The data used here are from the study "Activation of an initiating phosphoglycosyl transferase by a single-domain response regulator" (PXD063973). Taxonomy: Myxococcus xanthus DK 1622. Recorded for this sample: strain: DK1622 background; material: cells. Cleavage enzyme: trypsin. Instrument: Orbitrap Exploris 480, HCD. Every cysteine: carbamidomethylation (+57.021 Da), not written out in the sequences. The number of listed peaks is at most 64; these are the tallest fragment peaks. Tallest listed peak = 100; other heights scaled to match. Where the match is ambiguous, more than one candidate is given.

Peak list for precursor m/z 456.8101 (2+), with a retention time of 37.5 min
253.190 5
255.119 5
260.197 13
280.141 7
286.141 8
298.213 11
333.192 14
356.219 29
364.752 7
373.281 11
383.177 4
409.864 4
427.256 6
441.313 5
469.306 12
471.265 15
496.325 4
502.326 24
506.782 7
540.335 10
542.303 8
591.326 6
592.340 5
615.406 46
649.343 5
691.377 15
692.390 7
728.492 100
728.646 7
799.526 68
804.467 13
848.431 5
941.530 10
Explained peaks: 728.492 y_6 | 799.526 y_7 | 615.406 y_5 | 356.219 internal-LLE | 502.326 y_4 | 260.197 y_2 | 373.281 y_3 | 298.213 b_3 | 540.335 b_5 | 364.752 y_6²⁺ | 427.256 internal-ALLE
Candidates:
1. LALLELLK, probability 0.99
PTMs: none
Formula: C44H81N9O11
Monoisotopic mass: 911.6056 Da
Share of listed intensity explained: 66%
Backbone bonds with an ion: 6 of 7
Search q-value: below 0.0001
Neutral mass: 911.606 Da
Stretches of unproven order: L7-K8